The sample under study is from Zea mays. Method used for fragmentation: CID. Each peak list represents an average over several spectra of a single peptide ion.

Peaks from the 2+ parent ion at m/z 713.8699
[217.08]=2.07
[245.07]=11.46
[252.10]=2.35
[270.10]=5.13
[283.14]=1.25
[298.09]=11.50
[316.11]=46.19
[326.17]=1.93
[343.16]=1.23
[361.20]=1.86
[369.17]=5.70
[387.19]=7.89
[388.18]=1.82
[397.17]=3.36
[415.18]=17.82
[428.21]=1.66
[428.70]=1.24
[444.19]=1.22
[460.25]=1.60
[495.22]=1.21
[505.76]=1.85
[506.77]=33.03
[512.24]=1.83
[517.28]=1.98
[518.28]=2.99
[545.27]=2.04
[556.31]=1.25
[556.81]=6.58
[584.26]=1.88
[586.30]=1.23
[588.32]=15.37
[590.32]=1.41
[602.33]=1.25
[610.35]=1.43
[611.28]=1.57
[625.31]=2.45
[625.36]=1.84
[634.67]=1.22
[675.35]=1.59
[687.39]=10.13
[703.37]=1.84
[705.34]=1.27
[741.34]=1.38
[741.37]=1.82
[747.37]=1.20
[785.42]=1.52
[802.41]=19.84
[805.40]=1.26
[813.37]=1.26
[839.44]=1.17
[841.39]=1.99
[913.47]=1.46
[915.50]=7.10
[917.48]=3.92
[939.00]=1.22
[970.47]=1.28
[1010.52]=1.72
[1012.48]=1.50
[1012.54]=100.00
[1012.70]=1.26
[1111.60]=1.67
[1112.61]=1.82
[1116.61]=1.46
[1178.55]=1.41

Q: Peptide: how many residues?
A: 13 residues in total.

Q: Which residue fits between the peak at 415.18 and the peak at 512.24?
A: The gap amounts to 97.06; the matching residue is proline (P) at residue mass 97.05.

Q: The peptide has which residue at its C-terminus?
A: Arginine, i.e. R.

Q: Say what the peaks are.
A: y2 +WR at 361.20, y3 +V at 460.25, y4 +G at 517.28, y5 +A at 588.32, y6 +V at 687.39, y7 +D at 802.41, y8 +L at 915.50, y9 +P at 1012.54, y9(2+) at 506.77, y10 +V at 1111.60, y10(2+) at 556.31, b2 +ED at 245.07, b3 +A at 316.11, b4 +V at 415.18, b5 +P at 512.24, b6 +L at 625.31, b3-H2O at 298.09, b4-H2O at 397.17, a2 at 217.08, a4 at 387.19, parent-NH3(2+) at 705.34, PLD internal at 326.17, DVAG internal at 343.16, y10 13C at 1112.61

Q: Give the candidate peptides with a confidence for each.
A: EDAVPLDVAGVWR, probability 99%

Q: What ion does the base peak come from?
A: Identity of m/z 1012.54: y9 - the last 9 residues (PLDVAGVWR), charge 1+.

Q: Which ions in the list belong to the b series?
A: b2, b3, b4, b5 and b6.

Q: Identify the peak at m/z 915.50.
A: The annotation at m/z 915.50 is y8, which stands for the last 8 residues (LDVAGVWR), charge 1+.

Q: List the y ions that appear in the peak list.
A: y2, y3, y4, y5, y6, y7, y8, y9 and y10.